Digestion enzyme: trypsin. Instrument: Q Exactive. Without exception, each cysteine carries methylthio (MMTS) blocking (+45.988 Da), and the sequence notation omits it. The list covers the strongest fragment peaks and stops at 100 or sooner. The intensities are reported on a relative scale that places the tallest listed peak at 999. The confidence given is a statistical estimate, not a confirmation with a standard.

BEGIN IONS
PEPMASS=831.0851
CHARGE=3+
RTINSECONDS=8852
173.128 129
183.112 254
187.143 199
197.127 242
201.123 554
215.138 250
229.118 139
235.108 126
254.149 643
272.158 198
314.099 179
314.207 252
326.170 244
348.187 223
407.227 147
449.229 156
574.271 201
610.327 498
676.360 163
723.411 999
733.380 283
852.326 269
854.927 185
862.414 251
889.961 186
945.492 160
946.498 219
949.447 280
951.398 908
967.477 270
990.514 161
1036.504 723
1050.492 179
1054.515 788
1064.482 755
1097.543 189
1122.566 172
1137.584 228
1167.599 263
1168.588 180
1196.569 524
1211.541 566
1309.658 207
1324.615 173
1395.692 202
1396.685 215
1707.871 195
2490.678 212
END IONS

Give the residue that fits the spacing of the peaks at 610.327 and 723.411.
The peaks are 113.084 apart, matching leucine or isoleucine (L/I) with residue mass 113.084.

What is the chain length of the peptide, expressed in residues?
Number of residues: 22.

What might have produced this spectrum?
RNEPLIEDSLLDFSEGNLTNSK [0.99]

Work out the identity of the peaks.
314.21 -> internal-SLL | 348.19 -> y3 | 449.23 -> y4 | 610.33 -> b5 | 676.36 -> y6 | 723.41 -> b6 | 733.38 -> y7 | 862.41 -> y8 | 949.45 -> y9 | 967.48 -> b8 | 1036.50 -> b9-H2O | 1054.52 -> b9 | 1167.60 -> b10 | 1211.54 -> y11 | 1324.62 -> y12 | 1395.69 -> b12 | 1396.69 -> b12 13C

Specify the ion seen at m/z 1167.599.
The signal at m/z 1167.599 is annotated b10: the first 10 residues (RNEPLIEDSL), charge 1+.